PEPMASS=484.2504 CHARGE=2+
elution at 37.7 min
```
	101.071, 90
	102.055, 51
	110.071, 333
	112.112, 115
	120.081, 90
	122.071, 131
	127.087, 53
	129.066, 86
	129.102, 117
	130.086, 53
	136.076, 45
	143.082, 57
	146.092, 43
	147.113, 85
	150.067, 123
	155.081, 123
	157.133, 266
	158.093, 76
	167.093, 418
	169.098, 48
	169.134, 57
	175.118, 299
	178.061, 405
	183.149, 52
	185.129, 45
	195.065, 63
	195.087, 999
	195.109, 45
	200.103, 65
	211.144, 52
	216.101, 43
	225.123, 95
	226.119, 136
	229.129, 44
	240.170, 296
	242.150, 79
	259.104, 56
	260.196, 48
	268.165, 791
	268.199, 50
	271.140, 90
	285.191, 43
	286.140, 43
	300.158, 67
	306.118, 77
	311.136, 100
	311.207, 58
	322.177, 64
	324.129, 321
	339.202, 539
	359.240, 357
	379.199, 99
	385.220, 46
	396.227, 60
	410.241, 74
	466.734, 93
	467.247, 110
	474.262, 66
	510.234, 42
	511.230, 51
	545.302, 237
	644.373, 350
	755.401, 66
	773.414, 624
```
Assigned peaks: imm(E) = 102.055; imm(H) = 110.071; int. LA-CO = 157.133; y1-NH3 = 158.093; a2 = 167.093; y1 = 175.118; int. LA = 185.129; b2 = 195.087; y2-NH3 = 229.129; int. VAD = 286.140; b3-H2O = 306.118; b3 = 324.129; y3 = 359.240; y4 = 474.262; y5 = 545.302; y6 = 644.373; y7-H2O = 755.401; y7 = 773.414
Ranking:
1. GHEVADLAR 99%
Modified residues: none | Formula: C40H66N14O14 | Calculated monoisotopic mass: 966.4883 Da | Precursor error: -2.1 ppm | Intensity explained: 48% | Protein: 1-(5-phosphoribosyl)-5-[(5-phosphoribosylamino)methylideneamino] imidazole-4-carboxamide isomerase (hisA, Q1LIB1) | Protein positions: 147-155 | Precursor neutral mass: 966.486 Da | Cleavage: one end was not made by the enzyme | Residues the ladder does not order: G1-H2, L7-A8

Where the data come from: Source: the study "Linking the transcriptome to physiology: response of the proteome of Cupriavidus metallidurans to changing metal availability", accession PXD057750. Sample: Cupriavidus metallidurans CH34. Conditions of this sample: medium: Tris-buffered mineral salt medium with sodium gluconate. The sample was digested using trypsin. These are HCD spectra acquired on Orbitrap Exploris 480.